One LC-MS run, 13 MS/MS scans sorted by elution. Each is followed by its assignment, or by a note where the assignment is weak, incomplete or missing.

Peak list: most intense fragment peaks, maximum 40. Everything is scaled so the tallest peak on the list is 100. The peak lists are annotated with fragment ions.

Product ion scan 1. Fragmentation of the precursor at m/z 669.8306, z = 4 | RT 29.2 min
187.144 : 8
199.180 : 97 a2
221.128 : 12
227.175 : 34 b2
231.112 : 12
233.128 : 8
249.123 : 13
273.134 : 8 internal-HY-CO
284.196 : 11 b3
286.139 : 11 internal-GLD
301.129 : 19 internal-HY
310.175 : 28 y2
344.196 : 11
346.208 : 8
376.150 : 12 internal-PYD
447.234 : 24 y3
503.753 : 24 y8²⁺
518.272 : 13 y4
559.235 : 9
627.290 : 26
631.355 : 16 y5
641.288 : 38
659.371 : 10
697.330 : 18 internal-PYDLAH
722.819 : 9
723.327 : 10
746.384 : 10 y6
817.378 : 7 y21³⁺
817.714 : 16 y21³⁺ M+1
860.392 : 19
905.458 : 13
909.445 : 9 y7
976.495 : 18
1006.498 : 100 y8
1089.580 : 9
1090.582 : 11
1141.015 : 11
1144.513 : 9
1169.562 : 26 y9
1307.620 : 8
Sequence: ILGLDDSALKDN(+0.98)NHYPYDLAHYK
Posterior probability: 30%
Also possible: ILGLDDSALKDNN(+0.98)HYPYDLAHYK (confidence 30%); ILGLDDSALKDNNHYPYDLAHYK as its M+1 isotope (confidence 20%)
Measured neutral mass: 2675.293 Da

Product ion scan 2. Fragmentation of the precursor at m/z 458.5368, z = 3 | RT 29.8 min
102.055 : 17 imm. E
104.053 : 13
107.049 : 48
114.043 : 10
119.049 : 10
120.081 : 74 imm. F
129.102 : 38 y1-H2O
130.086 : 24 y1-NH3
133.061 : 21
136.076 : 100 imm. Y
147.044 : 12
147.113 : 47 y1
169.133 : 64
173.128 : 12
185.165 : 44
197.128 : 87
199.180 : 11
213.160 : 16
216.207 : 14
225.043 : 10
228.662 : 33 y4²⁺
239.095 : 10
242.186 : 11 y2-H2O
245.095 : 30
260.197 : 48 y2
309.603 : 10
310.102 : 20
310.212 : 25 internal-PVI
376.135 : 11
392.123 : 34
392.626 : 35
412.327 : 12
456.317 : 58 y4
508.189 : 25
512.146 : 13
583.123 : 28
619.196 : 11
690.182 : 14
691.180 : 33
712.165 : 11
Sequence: YGFPGDEVPVIK and an iron(III) ion in place of three protons (+52.911 Da), position not fixed by the fragments
Posterior probability: 40%
Measured neutral mass: 1372.589 Da

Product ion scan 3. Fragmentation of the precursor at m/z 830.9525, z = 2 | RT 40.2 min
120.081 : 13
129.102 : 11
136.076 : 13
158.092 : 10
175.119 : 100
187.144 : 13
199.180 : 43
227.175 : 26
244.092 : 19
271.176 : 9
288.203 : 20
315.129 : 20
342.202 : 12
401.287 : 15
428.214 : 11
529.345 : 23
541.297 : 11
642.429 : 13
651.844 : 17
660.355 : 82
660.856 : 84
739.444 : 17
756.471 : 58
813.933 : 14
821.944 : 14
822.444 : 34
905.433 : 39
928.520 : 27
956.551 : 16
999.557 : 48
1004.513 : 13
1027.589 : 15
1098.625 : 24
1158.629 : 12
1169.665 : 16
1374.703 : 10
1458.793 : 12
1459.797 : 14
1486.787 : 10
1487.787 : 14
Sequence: unidentified
Measured neutral mass: 1659.890 Da

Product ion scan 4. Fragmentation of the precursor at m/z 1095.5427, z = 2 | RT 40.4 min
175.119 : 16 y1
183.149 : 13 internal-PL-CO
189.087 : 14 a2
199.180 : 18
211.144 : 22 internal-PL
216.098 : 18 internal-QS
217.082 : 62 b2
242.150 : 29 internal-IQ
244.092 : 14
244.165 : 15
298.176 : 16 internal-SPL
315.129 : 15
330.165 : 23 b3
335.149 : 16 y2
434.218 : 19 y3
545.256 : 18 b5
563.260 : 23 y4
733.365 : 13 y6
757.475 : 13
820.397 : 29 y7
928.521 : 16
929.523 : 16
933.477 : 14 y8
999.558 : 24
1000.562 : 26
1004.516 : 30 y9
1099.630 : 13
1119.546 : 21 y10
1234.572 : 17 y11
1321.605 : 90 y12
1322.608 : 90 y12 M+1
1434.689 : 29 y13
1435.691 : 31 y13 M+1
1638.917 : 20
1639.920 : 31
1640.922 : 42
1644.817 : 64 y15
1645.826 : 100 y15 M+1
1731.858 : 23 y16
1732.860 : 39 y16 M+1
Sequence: SEIQSPLISDDALSAVEVC(+57.02)R as its M+1 isotope
Posterior probability: 99%
Explained intensity: 77%
Measured neutral mass: 2189.071 Da (M+1 peak)

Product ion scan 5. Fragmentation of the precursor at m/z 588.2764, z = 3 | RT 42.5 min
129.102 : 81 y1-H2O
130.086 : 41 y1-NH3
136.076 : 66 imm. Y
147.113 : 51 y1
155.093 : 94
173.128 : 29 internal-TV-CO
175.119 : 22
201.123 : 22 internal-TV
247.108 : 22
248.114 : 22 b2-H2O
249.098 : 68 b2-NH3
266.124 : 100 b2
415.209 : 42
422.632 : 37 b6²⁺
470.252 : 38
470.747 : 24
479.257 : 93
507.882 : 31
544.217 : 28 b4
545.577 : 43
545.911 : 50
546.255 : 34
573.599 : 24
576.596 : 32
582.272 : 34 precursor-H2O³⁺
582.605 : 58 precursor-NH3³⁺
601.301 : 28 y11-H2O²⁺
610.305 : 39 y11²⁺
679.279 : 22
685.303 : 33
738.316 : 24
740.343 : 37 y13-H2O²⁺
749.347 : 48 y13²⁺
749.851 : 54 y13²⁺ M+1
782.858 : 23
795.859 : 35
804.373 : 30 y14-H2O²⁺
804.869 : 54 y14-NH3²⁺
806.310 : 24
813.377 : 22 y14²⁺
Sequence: HQYDFDAATVIGFLK, carrying a calcium ion in place of two protons (+37.947 Da) at an undetermined site
Posterior probability: 40%
Measured neutral mass: 1761.807 Da

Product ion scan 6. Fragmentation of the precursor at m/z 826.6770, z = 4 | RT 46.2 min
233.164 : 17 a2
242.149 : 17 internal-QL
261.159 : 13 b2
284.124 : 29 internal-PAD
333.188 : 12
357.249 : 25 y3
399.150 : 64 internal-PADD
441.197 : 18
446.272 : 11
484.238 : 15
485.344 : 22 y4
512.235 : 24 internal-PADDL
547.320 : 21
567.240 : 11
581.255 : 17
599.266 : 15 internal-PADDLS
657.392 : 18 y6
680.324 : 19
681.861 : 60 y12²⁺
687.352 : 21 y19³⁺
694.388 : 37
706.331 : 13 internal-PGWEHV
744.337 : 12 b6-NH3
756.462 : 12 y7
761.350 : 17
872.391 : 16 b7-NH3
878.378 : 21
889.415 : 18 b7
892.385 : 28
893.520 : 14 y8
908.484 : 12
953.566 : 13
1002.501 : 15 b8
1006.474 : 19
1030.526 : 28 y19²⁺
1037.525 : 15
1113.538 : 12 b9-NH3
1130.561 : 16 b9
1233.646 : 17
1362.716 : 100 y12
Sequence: LFANWEQLQLPADDLSVPGWEHVGDKPLK as its M+1 isotope
Posterior probability: 90%
Explained intensity: 66%
Measured neutral mass: 3302.679 Da (M+1 peak)

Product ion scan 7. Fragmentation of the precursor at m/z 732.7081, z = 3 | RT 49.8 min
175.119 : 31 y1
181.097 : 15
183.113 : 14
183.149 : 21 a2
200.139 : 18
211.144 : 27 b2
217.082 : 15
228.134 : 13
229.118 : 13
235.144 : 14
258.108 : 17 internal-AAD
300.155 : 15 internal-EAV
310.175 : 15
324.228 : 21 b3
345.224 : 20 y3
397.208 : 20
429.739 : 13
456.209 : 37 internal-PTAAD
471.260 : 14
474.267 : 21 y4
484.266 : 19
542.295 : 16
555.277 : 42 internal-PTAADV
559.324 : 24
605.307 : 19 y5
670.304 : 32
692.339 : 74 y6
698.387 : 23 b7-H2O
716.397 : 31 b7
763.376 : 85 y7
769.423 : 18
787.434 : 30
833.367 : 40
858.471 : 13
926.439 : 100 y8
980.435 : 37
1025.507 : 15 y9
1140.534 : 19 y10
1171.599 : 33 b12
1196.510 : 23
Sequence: PLLFSSAPTAADVYASMEAVR
Posterior probability: 99%
Explained intensity: 61%
Measured neutral mass: 2195.102 Da

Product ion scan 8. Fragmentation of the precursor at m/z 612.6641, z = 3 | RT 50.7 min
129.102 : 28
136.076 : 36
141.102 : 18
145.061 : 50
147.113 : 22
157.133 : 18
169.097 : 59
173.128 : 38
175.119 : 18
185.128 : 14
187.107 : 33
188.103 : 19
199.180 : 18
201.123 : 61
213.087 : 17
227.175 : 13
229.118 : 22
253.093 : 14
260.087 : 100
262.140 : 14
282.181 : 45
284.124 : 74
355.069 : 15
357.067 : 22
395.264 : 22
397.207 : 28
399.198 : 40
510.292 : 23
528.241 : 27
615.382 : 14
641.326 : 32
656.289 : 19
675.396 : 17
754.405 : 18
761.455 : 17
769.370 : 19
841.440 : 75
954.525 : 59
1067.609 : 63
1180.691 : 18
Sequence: not identified
Measured neutral mass: 1834.970 Da

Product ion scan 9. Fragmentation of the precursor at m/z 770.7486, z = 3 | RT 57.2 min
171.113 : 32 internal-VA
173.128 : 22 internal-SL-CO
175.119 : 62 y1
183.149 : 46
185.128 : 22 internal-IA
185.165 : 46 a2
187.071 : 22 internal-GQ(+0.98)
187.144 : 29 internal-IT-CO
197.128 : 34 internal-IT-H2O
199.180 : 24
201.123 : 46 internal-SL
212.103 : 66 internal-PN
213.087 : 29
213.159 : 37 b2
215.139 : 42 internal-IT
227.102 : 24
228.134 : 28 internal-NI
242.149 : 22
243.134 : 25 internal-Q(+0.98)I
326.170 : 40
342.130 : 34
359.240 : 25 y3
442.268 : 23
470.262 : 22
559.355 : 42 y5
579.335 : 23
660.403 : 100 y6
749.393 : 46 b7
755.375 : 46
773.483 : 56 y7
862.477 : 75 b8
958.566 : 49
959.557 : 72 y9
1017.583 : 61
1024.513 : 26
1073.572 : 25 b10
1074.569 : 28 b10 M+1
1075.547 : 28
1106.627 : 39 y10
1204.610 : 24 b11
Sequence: VIVAHDNIPNMFGQ(+0.98)ITSLIAR
Posterior probability: 90%
Explained intensity: 68%
Measured neutral mass: 2309.224 Da

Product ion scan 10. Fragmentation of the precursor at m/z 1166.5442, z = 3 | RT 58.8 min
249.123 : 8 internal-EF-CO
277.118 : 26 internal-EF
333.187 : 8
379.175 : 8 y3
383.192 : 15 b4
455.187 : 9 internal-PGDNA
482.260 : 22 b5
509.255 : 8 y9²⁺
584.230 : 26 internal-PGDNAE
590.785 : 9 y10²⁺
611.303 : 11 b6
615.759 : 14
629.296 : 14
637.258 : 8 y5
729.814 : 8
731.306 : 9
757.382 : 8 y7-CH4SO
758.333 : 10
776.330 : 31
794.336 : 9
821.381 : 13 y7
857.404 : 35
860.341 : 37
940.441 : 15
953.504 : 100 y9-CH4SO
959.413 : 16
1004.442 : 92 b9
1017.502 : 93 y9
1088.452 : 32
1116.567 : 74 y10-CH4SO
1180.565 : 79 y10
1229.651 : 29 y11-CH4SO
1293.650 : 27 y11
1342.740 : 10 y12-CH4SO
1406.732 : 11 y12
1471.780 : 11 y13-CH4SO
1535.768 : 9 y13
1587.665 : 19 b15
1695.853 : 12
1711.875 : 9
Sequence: LDPGVEMVM(+31.99)PGDNAEFEVELIYPVALEEGM(+15.99)R
Posterior probability: 25%
Also possible: LDPGVEM(+31.99)VMPGDNAEFEVELIYPVALEEGM(+15.99)R (confidence 15%)
Too few site-determining ions to place the modification firmly.
Measured neutral mass: 3496.611 Da

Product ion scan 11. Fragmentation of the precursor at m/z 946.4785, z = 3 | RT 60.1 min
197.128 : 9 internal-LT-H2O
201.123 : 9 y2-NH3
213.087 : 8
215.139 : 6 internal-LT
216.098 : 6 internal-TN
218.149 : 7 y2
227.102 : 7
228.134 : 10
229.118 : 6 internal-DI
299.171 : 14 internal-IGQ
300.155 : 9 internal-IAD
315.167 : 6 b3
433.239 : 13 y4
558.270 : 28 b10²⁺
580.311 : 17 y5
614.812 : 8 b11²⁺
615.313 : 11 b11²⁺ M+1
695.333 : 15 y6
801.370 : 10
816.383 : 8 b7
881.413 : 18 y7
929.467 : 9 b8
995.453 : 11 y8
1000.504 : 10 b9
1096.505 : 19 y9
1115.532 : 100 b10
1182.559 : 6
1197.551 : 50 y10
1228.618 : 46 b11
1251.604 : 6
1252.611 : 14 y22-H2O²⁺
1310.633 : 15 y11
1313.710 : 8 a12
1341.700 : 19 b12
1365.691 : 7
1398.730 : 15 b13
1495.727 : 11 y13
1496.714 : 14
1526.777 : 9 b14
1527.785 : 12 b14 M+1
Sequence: NSLTRDEIADIIGQITTNWDFNTAK as its M+1 isotope
Posterior probability: 98%
Explained intensity: 89%
Measured neutral mass: 2836.414 Da (M+1 peak)

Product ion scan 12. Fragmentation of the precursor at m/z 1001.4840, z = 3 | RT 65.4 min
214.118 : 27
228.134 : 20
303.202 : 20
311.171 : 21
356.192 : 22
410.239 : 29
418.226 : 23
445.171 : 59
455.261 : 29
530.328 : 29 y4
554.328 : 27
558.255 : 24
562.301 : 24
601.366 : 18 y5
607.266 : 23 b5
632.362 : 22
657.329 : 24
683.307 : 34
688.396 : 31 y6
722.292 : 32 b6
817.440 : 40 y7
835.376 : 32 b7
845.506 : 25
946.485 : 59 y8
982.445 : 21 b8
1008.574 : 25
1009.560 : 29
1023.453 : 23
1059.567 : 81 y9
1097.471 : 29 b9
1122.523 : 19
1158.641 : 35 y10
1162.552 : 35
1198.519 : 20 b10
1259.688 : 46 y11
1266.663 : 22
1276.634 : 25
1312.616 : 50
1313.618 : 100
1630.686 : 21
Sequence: RMGFDDIFDTSTGADLTVLEESAELLR as its M+1 isotope
Posterior probability: 99%
Explained intensity: 39%
Measured neutral mass: 3001.430 Da (M+1 peak)

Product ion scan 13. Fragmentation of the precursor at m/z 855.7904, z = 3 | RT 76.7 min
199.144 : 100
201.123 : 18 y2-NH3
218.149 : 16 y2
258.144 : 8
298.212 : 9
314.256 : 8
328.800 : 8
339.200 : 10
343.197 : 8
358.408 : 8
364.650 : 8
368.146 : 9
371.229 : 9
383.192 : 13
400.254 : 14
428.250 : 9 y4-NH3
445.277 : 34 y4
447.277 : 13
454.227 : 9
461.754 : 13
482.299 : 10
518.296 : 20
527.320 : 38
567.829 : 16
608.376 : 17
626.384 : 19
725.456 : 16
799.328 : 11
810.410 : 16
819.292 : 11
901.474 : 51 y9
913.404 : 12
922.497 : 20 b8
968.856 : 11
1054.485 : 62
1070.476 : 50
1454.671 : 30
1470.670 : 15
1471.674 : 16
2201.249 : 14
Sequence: QLNPQEVLLVVDAMLGQEAANIAK as its M+1 isotope
Posterior probability: 55%
Measured neutral mass: 2564.349 Da (M+1 peak)

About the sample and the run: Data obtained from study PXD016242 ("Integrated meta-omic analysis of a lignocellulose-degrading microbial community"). Recorded for this sample: organism: SEM1b microbial consortium (Ruminiclostridium thermocellum, Coprothermobacter proteolyticus, Methanothermobacter thermautotrophicus and others); material: cells from culture; medium: spruce cellulose medium; time: 13 h. Proteolysis was carried out with trypsin. The measurements used Q Exactive as the mass spectrometer and HCD for fragmentation.